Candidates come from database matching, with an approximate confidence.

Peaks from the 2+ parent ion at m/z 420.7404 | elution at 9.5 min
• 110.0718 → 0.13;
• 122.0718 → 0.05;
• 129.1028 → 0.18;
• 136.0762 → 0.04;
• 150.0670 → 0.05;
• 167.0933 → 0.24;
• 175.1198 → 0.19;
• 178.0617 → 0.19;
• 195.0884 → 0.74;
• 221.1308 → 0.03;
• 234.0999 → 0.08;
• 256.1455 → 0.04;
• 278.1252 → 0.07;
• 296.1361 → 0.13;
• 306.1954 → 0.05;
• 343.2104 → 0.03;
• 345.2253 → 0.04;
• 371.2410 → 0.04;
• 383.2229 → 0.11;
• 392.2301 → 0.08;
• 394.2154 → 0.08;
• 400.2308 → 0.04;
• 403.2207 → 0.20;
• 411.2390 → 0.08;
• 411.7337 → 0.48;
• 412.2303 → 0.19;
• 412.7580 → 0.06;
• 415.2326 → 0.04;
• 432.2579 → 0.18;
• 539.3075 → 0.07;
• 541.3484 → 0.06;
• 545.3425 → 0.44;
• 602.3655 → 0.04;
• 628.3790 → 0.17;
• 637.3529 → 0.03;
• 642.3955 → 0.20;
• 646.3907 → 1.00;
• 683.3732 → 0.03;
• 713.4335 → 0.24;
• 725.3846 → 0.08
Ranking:
- GHTLSGIR, probability 0.99
Calculated monoisotopic mass: 839.4613 Da | Share of listed intensity explained: 68% | Cleavages seen: 6 of 7 | Order not fixed by the main ion series: G6-I7
Fragment annotation:
- H immonium, 110.0718
- a(2), 167.0933
- y(1), 175.1198
- b(2), 195.0884
- b(3)-H2O, 278.1252
- b(3), 296.1361
- y(3), 345.2253
- y(7)-H2O^2+, 383.2229
- y(7)^2+, 392.2301
- precursor-H2O^2+, 411.7337
- precursor-NH3^2+, 412.2303
- y(4)-NH3, 415.2326
- y(4), 432.2579
- y(5), 545.3425
- y(6)-H2O, 628.3790
- y(6), 646.3907

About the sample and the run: Species listed for the study: Nitratidesulfovibrio vulgaris str. Hildenborough and Methanococcus maripaludis S2. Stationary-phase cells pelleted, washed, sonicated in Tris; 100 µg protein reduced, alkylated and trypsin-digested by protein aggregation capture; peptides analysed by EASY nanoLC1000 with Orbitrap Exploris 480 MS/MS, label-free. Conditions of this sample: material: whole cells; medium: CCMA medium, anaerobic, 37 °C; time: stationary phase. Enzyme used for proteolysis: trypsin. These are HCD spectra acquired on Orbitrap Exploris 480.